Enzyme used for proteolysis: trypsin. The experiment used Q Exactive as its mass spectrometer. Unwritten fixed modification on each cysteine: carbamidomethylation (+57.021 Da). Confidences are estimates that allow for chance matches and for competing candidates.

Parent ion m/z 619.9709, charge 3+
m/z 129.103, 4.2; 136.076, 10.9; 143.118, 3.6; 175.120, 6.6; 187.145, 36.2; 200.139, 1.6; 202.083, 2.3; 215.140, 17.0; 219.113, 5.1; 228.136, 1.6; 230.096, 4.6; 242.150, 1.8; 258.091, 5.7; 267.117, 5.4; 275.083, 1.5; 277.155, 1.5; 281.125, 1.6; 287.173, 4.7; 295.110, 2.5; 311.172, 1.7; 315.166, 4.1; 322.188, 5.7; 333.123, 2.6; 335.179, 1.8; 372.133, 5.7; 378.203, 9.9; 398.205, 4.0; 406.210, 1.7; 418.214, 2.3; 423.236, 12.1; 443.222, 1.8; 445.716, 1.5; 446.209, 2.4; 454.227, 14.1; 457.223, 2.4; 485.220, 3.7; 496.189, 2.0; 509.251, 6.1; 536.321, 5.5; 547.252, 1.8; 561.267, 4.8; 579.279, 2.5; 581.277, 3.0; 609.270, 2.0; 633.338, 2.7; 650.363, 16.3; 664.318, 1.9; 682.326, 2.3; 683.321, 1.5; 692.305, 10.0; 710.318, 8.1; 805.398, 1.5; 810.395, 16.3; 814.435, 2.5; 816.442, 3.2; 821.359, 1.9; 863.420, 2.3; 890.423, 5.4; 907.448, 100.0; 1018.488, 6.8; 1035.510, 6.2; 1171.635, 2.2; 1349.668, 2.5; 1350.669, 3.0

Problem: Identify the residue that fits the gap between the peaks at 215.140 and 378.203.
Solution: Gap 163.063: tyrosine (Y), residue mass 163.063.

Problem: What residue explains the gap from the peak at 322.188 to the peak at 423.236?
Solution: The residue mass of threonine (T) is 101.048, which matches the gap of 101.048.

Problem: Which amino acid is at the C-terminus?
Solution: Arginine, R.

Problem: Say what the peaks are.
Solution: y1+ +R = 175.120, y2+ +F = 322.188, y3+ +T = 423.236, y4+ +I = 536.321, y5+ +N = 650.363, y6+ +C = 810.395, y7+ +P = 907.448, y7++ = 454.227, y8+ +Q = 1035.510, y12+ = 1349.668, b2+ +TL = 215.140, b3+ +Y = 378.203, b7+ = 710.318, y3-NH3+ = 406.210, y5-NH3+ = 633.338, y7-NH3+ = 890.423, y7-NH3++ = 445.716, y8-NH3+ = 1018.488, b7-H2O+ = 692.305, b8-H2O+ = 805.398, a2+ = 187.145, a7+ = 682.326, internal NI-CO = 200.139, internal SGG = 202.083, internal NI = 228.136, internal PC-CO = 230.096, internal IQ = 242.150, internal PC = 258.091, internal YM-CO = 267.117, internal CN = 275.083, internal LY = 277.155, internal YM = 295.110, internal SGGI = 315.166, internal MSGG = 333.123, internal PCN = 372.133, internal PCNI = 485.220, Imm-Y = 136.076, y12+ 13C = 1350.669

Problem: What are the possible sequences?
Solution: TLYMSGGIQPCNITFR 99%

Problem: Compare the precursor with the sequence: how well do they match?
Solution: The calculated m/z equals 619.9711; accordingly, the error equals -0.2 ppm.

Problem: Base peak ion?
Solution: m/z 907.448 is y7+: the last 7 residues (PCNITFR), charge 1+.

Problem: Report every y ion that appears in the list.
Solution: y1, y2, y3, y4, y5, y6, y7, y8 and y12.

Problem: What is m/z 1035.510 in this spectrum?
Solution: That peak, m/z 1035.510, is y8+: the last 8 residues (QPCNITFR), charge 1+.